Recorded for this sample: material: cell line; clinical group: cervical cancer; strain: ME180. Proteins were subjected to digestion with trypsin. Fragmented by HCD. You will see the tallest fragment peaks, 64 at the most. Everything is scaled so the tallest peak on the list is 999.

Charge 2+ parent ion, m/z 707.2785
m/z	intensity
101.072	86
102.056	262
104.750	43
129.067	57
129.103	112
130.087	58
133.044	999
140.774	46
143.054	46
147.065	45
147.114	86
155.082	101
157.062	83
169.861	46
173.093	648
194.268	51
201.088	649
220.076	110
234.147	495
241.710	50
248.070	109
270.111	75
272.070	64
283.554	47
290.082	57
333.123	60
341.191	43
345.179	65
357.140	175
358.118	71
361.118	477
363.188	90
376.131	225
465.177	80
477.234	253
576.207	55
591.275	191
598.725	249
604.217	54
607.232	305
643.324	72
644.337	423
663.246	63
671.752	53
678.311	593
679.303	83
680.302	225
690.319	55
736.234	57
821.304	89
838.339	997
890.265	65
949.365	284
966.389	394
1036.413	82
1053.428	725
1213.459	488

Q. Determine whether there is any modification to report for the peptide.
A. Yes, namely carbamidomethylation on C3 and carbamidomethylation on C6.

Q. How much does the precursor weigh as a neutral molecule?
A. It is 1412.542 Da, since (m/z − 1.00728) × 2 gives that value.

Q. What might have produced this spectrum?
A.
#1 AEC[+57.0215]SQC[+57.0215]SNNESK (0.99)

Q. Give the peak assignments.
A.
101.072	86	imm Q
102.056	262	imm E
104.750	43	none
129.067	57	none
129.103	112	y1-H2O
130.087	58	y1-NH3
133.044	999	imm C(cam)
140.774	46	none
143.054	46	none
147.065	45	none
147.114	86	y1
155.082	101	none
157.062	83	none
169.861	46	none
173.093	648	a2
194.268	51	none
201.088	649	b2
220.076	110	internal C[+57.0215]S-CO
234.147	495	y2
241.710	50	none
248.070	109	internal C[+57.0215]S
270.111	75	none
272.070	64	internal EC[+57.0215]-H2O
283.554	47	none
290.082	57	internal EC[+57.0215]
333.123	60	a3
341.191	43	none
345.179	65	y3-H2O
357.140	175	none
358.118	71	internal C[+57.0215]SQ-H2O
361.118	477	b3
363.188	90	y3
376.131	225	internal C[+57.0215]SQ
465.177	80	none
477.234	253	y4
576.207	55	b5
591.275	191	y5
598.725	249	y10-NH3^2
604.217	54	none
607.232	305	y10^2
643.324	72	none
644.337	423	none
663.246	63	y11-NH3^2
671.752	53	y11^2
678.311	593	y6
679.303	83	none
680.302	225	none
690.319	55	none
736.234	57	b6
821.304	89	y7-NH3
838.339	997	y7
890.265	65	none
949.365	284	y8-NH3
966.389	394	y8
1036.413	82	y9-NH3
1053.428	725	y9
1213.459	488	y10

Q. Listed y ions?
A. y1, y2, y3, y4, y5, y6, y7, y8, y9, y10 and y11.

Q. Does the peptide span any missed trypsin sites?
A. Missed cleavages: none.

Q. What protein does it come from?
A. MORC family CW-type zinc finger protein 3 (MORC3, Q14149), residues 795 to 806.